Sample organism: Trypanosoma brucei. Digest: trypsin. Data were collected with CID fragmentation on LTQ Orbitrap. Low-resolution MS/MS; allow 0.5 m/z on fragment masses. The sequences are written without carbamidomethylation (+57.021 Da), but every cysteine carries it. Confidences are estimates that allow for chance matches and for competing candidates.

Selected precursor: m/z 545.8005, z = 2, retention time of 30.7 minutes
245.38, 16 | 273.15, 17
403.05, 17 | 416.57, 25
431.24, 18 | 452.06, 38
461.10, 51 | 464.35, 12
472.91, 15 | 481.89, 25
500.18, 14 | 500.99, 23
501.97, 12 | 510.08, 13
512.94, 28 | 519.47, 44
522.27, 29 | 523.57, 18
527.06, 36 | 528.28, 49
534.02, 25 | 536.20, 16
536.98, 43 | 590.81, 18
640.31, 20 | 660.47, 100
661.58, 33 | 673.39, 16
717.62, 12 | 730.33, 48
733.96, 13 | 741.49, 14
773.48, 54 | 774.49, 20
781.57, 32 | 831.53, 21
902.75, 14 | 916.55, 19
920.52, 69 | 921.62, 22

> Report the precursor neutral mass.
Taking the proton mass 1.00728 off the m/z and then multiplying by 2 gives 1089.586 Da.

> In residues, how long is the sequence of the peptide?
Residues: 9.

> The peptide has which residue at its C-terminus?
The residue is arginine (R).

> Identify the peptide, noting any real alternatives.
VAFIDEIQR (highly likely)

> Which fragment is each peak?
{"273.15": "y4++", "660.47": "y5+", "773.48": "y6+", "920.52": "y7+", "461.10": "y7++", "431.24": "b4+", "916.55": "b8+", "536.98": "p-H2O++", "661.58": "y5+ isotope", "774.49": "y6+ isotope", "921.62": "y7+ isotope"}